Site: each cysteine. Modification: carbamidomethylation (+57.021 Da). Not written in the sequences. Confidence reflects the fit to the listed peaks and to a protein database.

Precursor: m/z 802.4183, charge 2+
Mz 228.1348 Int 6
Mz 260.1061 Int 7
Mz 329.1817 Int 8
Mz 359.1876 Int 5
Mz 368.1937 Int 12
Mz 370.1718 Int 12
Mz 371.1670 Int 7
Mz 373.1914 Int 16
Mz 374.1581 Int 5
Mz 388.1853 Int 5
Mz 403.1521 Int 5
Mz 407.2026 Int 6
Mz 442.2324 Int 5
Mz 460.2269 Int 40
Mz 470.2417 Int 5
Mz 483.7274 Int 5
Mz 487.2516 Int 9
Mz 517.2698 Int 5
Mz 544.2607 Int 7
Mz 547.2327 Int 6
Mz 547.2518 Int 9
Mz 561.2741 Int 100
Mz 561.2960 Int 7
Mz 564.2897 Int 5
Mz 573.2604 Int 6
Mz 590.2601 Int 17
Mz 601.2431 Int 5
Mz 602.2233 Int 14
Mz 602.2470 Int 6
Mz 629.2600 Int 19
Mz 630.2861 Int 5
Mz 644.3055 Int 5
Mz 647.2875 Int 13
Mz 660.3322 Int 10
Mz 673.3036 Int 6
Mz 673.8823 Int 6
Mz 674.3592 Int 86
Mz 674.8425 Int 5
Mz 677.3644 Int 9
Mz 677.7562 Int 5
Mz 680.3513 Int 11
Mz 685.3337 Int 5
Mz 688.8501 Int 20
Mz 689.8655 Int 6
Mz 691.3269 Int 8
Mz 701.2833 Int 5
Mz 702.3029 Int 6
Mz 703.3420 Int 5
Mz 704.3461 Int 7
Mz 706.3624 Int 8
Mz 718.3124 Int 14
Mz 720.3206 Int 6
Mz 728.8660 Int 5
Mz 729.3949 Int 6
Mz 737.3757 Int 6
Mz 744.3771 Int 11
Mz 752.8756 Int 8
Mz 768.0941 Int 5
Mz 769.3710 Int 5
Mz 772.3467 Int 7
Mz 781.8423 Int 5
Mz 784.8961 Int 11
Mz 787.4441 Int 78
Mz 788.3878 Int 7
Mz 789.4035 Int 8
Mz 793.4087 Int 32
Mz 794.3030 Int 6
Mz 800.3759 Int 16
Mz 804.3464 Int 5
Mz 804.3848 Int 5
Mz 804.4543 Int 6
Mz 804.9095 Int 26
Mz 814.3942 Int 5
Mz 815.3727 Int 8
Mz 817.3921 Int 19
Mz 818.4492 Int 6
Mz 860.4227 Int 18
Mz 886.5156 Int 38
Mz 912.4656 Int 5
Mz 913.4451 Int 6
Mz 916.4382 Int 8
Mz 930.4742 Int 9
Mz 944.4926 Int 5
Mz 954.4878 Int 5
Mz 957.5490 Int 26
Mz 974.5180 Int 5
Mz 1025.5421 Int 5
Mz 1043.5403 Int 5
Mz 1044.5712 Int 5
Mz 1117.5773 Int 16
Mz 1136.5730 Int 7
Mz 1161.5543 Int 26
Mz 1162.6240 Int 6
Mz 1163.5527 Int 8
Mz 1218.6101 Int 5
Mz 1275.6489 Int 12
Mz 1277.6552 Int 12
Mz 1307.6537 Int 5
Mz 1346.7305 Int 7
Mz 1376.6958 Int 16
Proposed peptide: VQTGTCAVLITGNNR
Probability: 99%
PTMs: only the fixed ones
Elemental formula: C65H114N22O23S
Explained intensity: 51%
Bond coverage: 10 of 14
Order not shown by the fragments: G4-T5, G12-R15
Fragment ions: 228.1348: b2, 329.1817: b3, 368.1937: b4-H2O, 388.1853: internal QTGT, 460.2269: y4, 487.2516: b5, 561.2741: y5, 647.2875: b6, 674.3592: y6, 688.8501: y13++, 718.3124: b7, 744.3771: y14-NH3++, 752.8756: y14++, 787.4441: y7, 793.4087: precursor-H2O++, 817.3921: b8, 886.5156: y8, 912.4656: b9-H2O, 913.4451: b9-NH3, 930.4742: b9, 957.5490: y9, 1025.5421: b10-H2O, 1117.5773: y10, 1275.6489: y12, 1376.6958: y13

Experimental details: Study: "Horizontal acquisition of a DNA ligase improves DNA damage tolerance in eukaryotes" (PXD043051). The sample originates from Adineta vaga. Sample conditions: material: whole animal soluble protein extract. Digested with trypsin. Acquisition instrument: timsTOF Pro.